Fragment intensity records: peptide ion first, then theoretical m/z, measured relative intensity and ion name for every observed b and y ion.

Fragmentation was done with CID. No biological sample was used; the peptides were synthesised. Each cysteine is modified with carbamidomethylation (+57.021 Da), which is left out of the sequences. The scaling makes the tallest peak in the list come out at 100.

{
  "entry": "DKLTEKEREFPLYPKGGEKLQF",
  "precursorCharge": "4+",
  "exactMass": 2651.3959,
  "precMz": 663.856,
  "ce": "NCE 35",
  "mzs": [239.14, 244.13, 268.17, 282.15, 294.14, 294.16, 302.84, 334.19, 335.19, 357.21, 358.20, 361.20, 377.20, 389.54, 407.23, 426.22, 427.24, 453.76, 458.26, 496.27, 502.28, 508.61, 535.32, 565.30, 583.81, 587.30, 603.66, 638.83, 640.36, 644.68, 646.68, 664.37, 687.36, 688.88, 689.37, 706.70, 715.40, 721.39, 732.39, 743.90, 749.40, 762.42, 766.07, 778.41, 787.09, 825.43, 826.94, 829.78, 844.44, 846.46, 873.96, 904.99, 906.50, 938.00, 966.51, 969.51, 995.03, 1000.54, 1003.56, 1033.56, 1059.55, 1098.08, 1129.58, 1148.60, 1166.62, 1180.14, 1276.65, 1279.70, 1373.71, 1376.76, 1486.79, 1649.85, 1652.87],
  "intensities": [1, 12, 1, 1, 55, 55, 1, 1, 1, 10, 3, 1, 1, 2, 4, 1, 1, 5, 3, 5, 26, 2, 7, 10, 8, 8, 14, 10, 6, 8, 53, 1, 5, 4, 39, 17, 3, 7, 14, 51, 23, 6, 75, 39, 33, 100, 44, 7, 3, 4, 6, 4, 8, 5, 1, 2, 2, 2, 14, 3, 4, 1, 1, 1, 1, 1, 2, 1, 1, 1, 1, 1, 1],
  "ann": ["b6^3+", "b2", "y4^2+", "b7^3+", "y2", "b5^2+", "y8^3+", "b8^3+", "y9^3+", "b3", "b6^2+", "y6^2+", "b9^3+", "y10^3+", "y3", "b10^3+", "y11^3+", "y8^2+", "b4", "b12^3+", "y9^2+", "y13^3+", "y4", "b9^2+", "y10^2+", "b5", "y15^3+", "b10^2+", "y11^2+", "b16^3+", "y16^3+", "y5", "b11^2+", "y12^2+", "y17^3+", "b18^3+", "b6", "y6", "y18^3+", "b12^2+", "b19^3+", "y13^2+", "y19^3+", "y7", "b20^3+", "b13^2+", "y14^2+", "b21^3+", "b7", "y21^3+", "b14^2+", "y15^2+", "y8", "b15^2+", "b16^2+", "y16^2+", "b17^2+", "b8", "y9", "y17^2+", "b18^2+", "y18^2+", "b9", "y19^2+", "y10", "b20^2+", "b10", "y11", "b11", "y12", "b12", "b13", "y14"]
}

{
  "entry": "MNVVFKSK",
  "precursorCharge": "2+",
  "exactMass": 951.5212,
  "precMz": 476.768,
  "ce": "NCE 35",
  "mzs": [147.11, 234.14, 246.09, 255.16, 345.16, 354.23, 360.20, 362.24, 403.72, 411.25, 444.23, 509.31, 591.30, 608.38, 707.45, 719.39, 806.42, 821.49],
  "intensities": [8, 12, 61, 2, 47, 6, 4, 13, 9, 25, 46, 51, 15, 100, 66, 3, 16, 22],
  "ann": ["y1", "y2", "b2", "y4^2+", "b3", "y6^2+", "b6^2+", "y3", "b7^2+", "y7^2+", "b4", "y4", "b5", "y5", "y6", "b6", "b7", "y7"]
}

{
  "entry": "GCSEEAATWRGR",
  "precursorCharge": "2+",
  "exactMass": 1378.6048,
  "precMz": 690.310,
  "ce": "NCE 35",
  "mzs": [218.06, 232.14, 305.09, 373.71, 388.24, 409.23, 434.13, 473.75, 538.27, 563.18, 574.32, 581.78, 634.21, 661.80, 675.37, 705.25, 746.41, 806.30, 817.44, 946.49, 992.38, 1075.53, 1148.48, 1162.56, 1205.50],
  "intensities": [4, 13, 2, 6, 7, 100, 5, 75, 12, 10, 13, 63, 7, 17, 21, 3, 13, 5, 26, 23, 2, 2, 21, 8, 18],
  "ann": ["b2", "y2", "b3", "y6^2+", "y3", "y7^2+", "b4", "y8^2+", "y9^2+", "b5", "y4", "y10^2+", "b6", "y11^2+", "y5", "b7", "y6", "b8", "y7", "y8", "b9", "y9", "b10", "y10", "b11"]
}

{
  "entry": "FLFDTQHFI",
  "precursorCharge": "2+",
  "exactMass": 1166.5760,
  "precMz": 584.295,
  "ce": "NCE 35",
  "mzs": [261.16, 279.17, 323.17, 408.23, 416.23, 454.22, 523.26, 544.29, 624.30, 645.34, 752.36, 760.36, 889.42, 907.43, 1020.51, 1036.49],
  "intensities": [100, 8, 1, 17, 16, 54, 15, 11, 6, 20, 3, 36, 11, 98, 2, 1],
  "ann": ["b2", "y2", "y5^2+", "b3", "y3", "y7^2+", "b4", "y4", "b5", "y5", "b6", "y6", "b7", "y7", "y8", "b8"]
}